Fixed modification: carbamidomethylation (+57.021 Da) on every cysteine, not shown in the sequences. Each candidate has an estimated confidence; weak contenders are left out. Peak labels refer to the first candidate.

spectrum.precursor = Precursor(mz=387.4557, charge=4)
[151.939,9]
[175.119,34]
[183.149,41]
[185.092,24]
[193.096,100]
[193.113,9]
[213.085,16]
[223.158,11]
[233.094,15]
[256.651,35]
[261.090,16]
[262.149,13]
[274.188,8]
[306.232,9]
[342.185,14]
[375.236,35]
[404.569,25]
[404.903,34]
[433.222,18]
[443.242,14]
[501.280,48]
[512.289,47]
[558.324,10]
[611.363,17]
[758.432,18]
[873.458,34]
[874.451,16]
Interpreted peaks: y1 (175.119), y2 (262.149), y3 (375.236), y4 (512.289), y4(2+) (256.651), y5 (611.363), y6 (758.432), y7 (873.458), y8(2+) (501.280), y10(3+) (404.569), a2 (193.096), int DP-CO (185.092), int DP (213.085), y10(3+) isotope (404.903)
Top candidate: GYDPIKDFVHISR (prob. 99%)
Modified residues: none
Calculated mass: 1545.7940 Da
Backbone bonds with an ion: 9 of 12
Protein: Extra-cytoplasmic solute receptor protein (bug, Q1LFI6)
Protein positions: 106-118
Protein's organism: Cupriavidus metallidurans

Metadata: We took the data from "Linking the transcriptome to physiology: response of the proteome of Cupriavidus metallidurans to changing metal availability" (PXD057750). The sample comes from Cupriavidus metallidurans CH34. Recorded for this sample: medium: Tris-buffered mineral salt medium with sodium gluconate. Digest: trypsin. The instrument was Orbitrap Exploris 480, and the fragmentation method was HCD.